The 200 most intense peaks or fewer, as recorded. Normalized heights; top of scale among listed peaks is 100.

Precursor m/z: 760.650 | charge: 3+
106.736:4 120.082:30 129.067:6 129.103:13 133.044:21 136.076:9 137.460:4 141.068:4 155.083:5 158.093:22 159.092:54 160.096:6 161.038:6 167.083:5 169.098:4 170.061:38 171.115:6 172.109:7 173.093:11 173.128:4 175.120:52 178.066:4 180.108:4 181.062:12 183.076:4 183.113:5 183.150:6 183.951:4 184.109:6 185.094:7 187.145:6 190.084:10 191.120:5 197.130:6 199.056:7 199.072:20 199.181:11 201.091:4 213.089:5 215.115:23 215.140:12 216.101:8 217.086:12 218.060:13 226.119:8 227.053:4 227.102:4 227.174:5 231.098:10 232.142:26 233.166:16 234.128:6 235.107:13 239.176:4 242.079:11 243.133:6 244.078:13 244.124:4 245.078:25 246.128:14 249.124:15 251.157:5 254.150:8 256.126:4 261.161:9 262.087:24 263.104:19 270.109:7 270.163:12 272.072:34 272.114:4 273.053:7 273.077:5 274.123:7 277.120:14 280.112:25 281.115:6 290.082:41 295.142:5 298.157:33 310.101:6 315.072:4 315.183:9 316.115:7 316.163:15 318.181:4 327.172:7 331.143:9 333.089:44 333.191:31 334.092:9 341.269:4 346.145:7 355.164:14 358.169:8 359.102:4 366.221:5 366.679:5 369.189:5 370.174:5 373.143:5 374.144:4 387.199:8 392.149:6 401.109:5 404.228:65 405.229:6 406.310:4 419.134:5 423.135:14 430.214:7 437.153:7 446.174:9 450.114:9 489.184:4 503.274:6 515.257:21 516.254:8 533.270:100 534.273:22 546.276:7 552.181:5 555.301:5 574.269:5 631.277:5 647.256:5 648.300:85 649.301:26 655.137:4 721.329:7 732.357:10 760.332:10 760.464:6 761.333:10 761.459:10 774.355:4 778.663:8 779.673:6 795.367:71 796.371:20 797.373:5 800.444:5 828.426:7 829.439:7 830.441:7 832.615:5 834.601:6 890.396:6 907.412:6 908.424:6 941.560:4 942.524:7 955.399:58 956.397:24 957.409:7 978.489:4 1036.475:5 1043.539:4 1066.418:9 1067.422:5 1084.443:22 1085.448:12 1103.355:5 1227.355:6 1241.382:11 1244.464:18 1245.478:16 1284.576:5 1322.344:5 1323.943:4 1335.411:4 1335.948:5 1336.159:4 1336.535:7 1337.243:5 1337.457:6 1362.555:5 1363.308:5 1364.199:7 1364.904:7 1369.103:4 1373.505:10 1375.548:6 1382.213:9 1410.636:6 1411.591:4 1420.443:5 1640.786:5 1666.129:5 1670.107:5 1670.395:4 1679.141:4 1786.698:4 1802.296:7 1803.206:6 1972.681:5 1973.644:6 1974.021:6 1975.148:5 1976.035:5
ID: WKDGC(cam)LFEC(cam)EC(cam)FDEATGR [secure, 99%]
Calculated mass: 2278.9082 Da | Matched intensity: 59% | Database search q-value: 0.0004 | Protein: Uncharacterized protein (MGAL_10B087221, A0A8B6CZF3) | Location: 2925-2942 | Residues the ladder does not order: W1-K2, G4-F7
Peak assignments: 120.082 (imm F) | 133.044 (imm C(cam)) | 155.083 (internal-AT-18) | 158.093 (b2^2+) | 159.092 (imm W) | 160.096 (imm W M+1) | 173.093 (internal-AT) | 175.120 (y1) | 215.115 (y2-17) | 218.060 (internal-GC(cam)) | 232.142 (y2) | 233.166 (internal-LF-28) | 235.107 (internal-FD-28) | 245.078 (internal-DE) | 246.128 (internal-C(cam)L-28) | 249.124 (internal-FE-28) | 261.161 (internal-LF) | 262.087 (internal-EC(cam)-28) | 263.104 (internal-FD) | 272.072 (internal-EC(cam)-18) | 273.077 (internal-EC(cam)-18 M+1) | 274.123 (internal-C(cam)L) | 277.120 (internal-FE) | 290.082 (internal-EC(cam)) | 298.157 (b2-17) | 315.183 (b2) | 316.115 (internal-DEA) | 316.163 (y3-17) | 331.143 (internal-GC(cam)L) | 333.089 (internal-DGC(cam)) | 333.191 (y3) | 334.092 (internal-DGC(cam) M+1) | 387.199 (y4-17) | 392.149 (internal-FDE) | 404.228 (y4) | 405.229 (y4 M+1) | 423.135 (internal-C(cam)FD) | 430.214 (b3) | 437.153 (internal-FEC(cam)) | 446.174 (internal-DGC(cam)L) | 450.114 (internal-C(cam)EC(cam)) | 515.257 (y5-18) | 533.270 (y5) | 534.273 (y5 M+1) | 552.181 (internal-EC(cam)FD) | 631.277 (y6-17) | 648.300 (y6) | 649.301 (y6 M+1) | 795.367 (y7) | 796.371 (y7 M+1) | 797.373 (y7 M+2) | 890.396 (b7-17) | 907.412 (b7) | 955.399 (y8) | 956.397 (y8 M+1) | 1084.443 (y9) | 1085.448 (y9 M+1) | 1244.464 (y10) | 1245.478 (y10 M+1) | 1373.505 (y11)

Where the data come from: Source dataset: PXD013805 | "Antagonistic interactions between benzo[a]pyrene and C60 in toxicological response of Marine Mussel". The origin of the sample is Mytilus galloprovincialis. Recorded for this sample: material: digestive gland. Digestion of the proteins employed trypsin. Spectra from LTQ Orbitrap Velos.